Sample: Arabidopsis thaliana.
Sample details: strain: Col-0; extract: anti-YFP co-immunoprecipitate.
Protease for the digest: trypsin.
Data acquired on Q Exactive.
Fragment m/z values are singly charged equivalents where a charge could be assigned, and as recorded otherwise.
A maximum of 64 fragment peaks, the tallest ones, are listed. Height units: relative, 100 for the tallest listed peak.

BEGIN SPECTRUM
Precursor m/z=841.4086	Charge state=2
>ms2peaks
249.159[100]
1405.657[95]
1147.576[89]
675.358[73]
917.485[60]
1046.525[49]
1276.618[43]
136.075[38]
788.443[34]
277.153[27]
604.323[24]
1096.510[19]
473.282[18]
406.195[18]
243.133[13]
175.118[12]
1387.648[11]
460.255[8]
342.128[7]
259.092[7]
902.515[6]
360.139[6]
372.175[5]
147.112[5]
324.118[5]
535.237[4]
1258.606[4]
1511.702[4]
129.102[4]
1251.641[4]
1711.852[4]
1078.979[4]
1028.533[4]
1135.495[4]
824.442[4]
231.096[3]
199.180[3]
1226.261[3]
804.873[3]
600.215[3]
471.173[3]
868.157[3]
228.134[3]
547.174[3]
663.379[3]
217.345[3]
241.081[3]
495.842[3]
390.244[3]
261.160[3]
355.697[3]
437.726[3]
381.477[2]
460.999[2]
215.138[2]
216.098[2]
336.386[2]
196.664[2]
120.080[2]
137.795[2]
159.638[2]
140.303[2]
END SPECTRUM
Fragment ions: y1 175.118 | y4 473.282 | y5 604.323 | y6 675.358 | y7 788.443 | y8 917.485 | y9 1046.525 | y10 1147.576 | y11 1276.618 | y12 1405.657 | b2 277.153 | b3 406.195 | b4 535.237 | y11-H2O 1258.606 | y12-H2O 1387.648 | a2 249.159 | IE-CO internal 215.138 | ET internal 231.096 | EE-H2O internal 241.081 | IE internal 243.133 | EE internal 259.092 | EET-H2O internal 342.128 | EET internal 360.139 | IEE internal 372.175 | Y immonium 136.075
Proposed peptides:
* YIEETEELAMNALR [high]
Modifications: none
Calculated monoisotopic mass: 1680.8029 Da
Error: -0.1 ppm
Intensity explained: 85%
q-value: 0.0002
Stretches of unproven order: Y1-I2, N11-L13